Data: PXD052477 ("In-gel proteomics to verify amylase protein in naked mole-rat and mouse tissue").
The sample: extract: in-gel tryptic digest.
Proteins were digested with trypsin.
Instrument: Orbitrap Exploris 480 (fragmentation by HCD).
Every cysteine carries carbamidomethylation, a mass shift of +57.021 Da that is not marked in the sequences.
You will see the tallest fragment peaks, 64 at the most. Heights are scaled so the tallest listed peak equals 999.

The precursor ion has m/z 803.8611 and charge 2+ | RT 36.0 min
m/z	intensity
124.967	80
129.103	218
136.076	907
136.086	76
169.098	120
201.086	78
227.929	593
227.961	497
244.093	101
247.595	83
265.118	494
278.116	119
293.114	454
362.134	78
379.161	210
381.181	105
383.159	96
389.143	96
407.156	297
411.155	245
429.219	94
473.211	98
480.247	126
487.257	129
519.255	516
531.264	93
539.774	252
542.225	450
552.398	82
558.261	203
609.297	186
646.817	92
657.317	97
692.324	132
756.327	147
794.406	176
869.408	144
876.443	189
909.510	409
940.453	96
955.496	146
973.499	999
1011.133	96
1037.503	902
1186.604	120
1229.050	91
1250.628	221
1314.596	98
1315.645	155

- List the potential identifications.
  YEGGYPALM(ox)EVM(ox)SK, confident, 99%

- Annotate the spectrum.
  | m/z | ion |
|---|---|
| 129.103 | y_1-H2O |
| 136.076 | immonium Y |
| 244.093 | internal-EGG |
| 265.118 | a_2 |
| 278.116 | internal-GGY |
| 293.114 | b_2 |
| 379.161 | a_4 |
| 381.181 | y_3 |
| 389.143 | b_4-H2O |
| 407.156 | b_4 |
| 429.219 | internal-PALM(ox) |
| 480.247 | y_4 |
| 487.257 | y_9-CH4SO++ |
| 519.255 | y_9++ |
| 558.261 | internal-PALM(ox)E |
| 609.297 | y_5 |
| 756.327 | y_6 |
| 869.408 | y_7 |
| 940.453 | y_8 |
| 973.499 | y_9-CH4SO |
| 1037.503 | y_9 |
| 1314.596 | y_12 |

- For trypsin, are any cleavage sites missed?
  Missed sites: 0.